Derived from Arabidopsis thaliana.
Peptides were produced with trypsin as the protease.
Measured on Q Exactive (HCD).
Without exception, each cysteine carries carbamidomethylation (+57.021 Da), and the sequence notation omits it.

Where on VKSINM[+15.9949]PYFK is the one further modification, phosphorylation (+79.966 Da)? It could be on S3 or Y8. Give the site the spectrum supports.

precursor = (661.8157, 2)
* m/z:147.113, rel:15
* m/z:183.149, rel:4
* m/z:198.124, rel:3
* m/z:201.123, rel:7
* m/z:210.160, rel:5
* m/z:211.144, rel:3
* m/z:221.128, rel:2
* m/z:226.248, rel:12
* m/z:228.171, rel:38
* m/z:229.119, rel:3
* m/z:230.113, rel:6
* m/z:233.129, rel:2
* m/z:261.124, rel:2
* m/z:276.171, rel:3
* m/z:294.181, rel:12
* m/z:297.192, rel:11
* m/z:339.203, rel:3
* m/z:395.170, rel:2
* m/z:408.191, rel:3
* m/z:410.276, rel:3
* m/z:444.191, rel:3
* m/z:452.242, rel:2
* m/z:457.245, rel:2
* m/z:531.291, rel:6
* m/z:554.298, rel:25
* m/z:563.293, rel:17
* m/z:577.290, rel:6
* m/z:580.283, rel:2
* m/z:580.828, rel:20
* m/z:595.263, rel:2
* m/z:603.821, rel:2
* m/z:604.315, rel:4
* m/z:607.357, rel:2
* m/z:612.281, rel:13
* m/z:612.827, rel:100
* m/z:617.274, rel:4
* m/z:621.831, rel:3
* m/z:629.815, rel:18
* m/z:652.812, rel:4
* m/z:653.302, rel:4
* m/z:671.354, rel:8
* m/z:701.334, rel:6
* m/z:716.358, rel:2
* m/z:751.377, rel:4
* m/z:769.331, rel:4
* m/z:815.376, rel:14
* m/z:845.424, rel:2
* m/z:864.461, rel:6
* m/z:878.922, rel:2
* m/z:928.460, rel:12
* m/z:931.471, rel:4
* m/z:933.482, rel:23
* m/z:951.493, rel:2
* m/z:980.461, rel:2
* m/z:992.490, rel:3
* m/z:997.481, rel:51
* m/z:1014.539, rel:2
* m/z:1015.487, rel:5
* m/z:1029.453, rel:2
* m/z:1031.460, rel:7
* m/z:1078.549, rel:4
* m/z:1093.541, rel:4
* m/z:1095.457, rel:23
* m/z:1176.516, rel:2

Result: site S3, VKS[+79.9663]INM[+15.9949]PYFK. Checked against y4 at 554.298, y6 at 815.376 and y7 at 928.460: S3 fits, no fit for Y8.

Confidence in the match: very strong
Matched peaks:
* 612.827 = precursor-H3PO4++
* 997.481 = y8-H3PO4
* 228.171 = b2
* 554.298 = y4
* 1095.457 = y8
* 629.815 = precursor-CH4SO++
* 563.293 = y9-H3PO4++
* 147.113 = y1
* 815.376 = y6
* 612.281 = y9++
* 294.181 = y2
* 928.460 = y7
* 297.192 = b3-H3PO4
* 671.354 = b6-H3PO4
* 1031.460 = y8-CH4SO
* 864.461 = y7-CH4SO
* 701.334 = y5
* 210.160 = b2-H2O
* 652.812 = precursor-H2O++
* 769.331 = b6
* 931.471 = b8-H3PO4
* 751.377 = y6-CH4SO
* 1078.549 = b9-H3PO4
* 653.302 = precursor-NH3++
* 410.276 = b4-H3PO4
* 211.144 = b2-NH3
* 276.171 = y2-H2O
* 408.191 = y6++
* 1176.516 = b9
* 580.283 = y9-CH4SO++
* 457.245 = y3
* 395.170 = b3
* 233.129 = int PY-CO
* 1029.453 = b8
* 261.124 = int PY